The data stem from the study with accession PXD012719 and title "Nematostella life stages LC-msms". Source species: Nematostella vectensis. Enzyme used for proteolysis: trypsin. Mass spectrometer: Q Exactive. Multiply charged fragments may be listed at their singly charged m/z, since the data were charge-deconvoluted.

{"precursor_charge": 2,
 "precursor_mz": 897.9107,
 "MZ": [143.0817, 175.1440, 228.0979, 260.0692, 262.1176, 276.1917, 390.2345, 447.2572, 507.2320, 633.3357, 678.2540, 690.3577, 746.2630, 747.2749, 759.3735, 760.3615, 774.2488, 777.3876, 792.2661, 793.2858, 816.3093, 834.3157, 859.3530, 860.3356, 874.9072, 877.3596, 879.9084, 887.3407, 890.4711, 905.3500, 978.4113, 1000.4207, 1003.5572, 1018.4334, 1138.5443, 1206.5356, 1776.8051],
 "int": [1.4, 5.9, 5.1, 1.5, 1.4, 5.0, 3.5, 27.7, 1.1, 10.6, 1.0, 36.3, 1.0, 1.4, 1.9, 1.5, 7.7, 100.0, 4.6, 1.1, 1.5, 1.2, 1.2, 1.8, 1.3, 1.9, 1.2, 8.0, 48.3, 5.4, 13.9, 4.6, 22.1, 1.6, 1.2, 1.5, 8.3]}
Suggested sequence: IFQAEDIPQMDSGMGR (tentative, 60%)
Measured neutral mass: 1793.807 Da
Fragment annotation: {"y5": 507.23, "y9": 978.41, "y11": 1206.54}